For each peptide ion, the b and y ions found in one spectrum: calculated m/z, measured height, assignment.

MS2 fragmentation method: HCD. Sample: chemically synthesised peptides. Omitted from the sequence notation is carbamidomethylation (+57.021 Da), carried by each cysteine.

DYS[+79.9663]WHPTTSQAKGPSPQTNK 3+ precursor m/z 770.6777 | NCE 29
147.113	4	y1
261.156	3	y2
279.098	2	b2
362.203	3	y3
414.714	1	y8^2
446.096	2	b3
478.762	4	y9^2
514.280	4	y10^2
587.315	6	y5
621.826	2	y12^2
674.347	3	y6
769.234	4	b5
771.400	100	y7
828.421	27	y8
839.929	14	y16^2
932.969	8	y17^2
956.516	4	y9
1016.468	2	y18^2
1027.553	3	y10

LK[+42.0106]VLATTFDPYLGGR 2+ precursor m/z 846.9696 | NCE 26
175.119	3	y1
284.197	100	b2
289.162	12	y3
383.265	79	b3
385.245	2	b7^2
402.246	4	y4
496.349	18	b4
565.309	1	y5
567.386	16	b5
662.362	71	y6
668.434	4	b6
777.389	18	y7
790.428	2	y14^2
916.550	2	b8
924.457	27	y8
1025.505	37	y9
1031.577	4	b9
1126.553	68	y10
1197.590	61	y11
1310.674	64	y12
1409.742	55	y13

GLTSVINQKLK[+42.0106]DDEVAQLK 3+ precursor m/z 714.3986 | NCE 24
147.113	2	y1
171.113	13	b2
260.197	3	y2
272.160	12	b3
458.261	10	b5
459.293	8	y4
664.875	8	y11^2
728.904	4	y12^2
785.925	48	y13^2
802.430	9	y7
842.467	100	y14^2
892.002	28	y15^2
917.457	13	y8
935.518	38	y16^2
941.499	3	b17^2
986.042	41	y17^2
1087.563	7	y9
1328.742	2	y11

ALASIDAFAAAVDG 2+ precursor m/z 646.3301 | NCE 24
185.128	35	b2
191.066	100	y2
256.166	14	b3
290.135	29	y3
343.198	9	b4
361.172	17	y4
432.209	11	y5
456.282	5	b5
503.246	15	y6
642.346	8	b7
650.314	9	y7
789.414	14	b8
860.451	23	b9
931.488	50	b10
1002.525	60	b11
1101.594	9	b12

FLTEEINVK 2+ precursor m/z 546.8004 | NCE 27
147.113	2	y1
261.160	28	b2
360.224	4	y3
362.207	4	b3
416.724	7	y7^2
602.351	11	y5
731.393	16	y6
832.441	100	y7
945.525	8	y8

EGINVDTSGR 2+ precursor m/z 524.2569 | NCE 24
187.071	11	b2
232.140	5	y2
300.155	9	b3
319.172	10	y3
374.683	6	y7^2
414.198	5	b4
420.220	20	y4
431.225	7	y8^2
459.736	1	y9^2
513.267	7	b5
535.247	100	y5
628.294	1	b6
634.315	28	y6
748.358	44	y7
861.442	2	y8
918.464	1	y9

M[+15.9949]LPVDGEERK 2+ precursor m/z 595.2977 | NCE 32
261.127	14	b2
303.214	3	y2
358.180	2	b3
416.712	1	y7^2
432.257	4	y3
465.238	60	y8^2
521.780	2	y9^2
618.321	18	y5
733.348	20	y6
832.416	9	y7
929.469	100	y8
1042.553	1	y9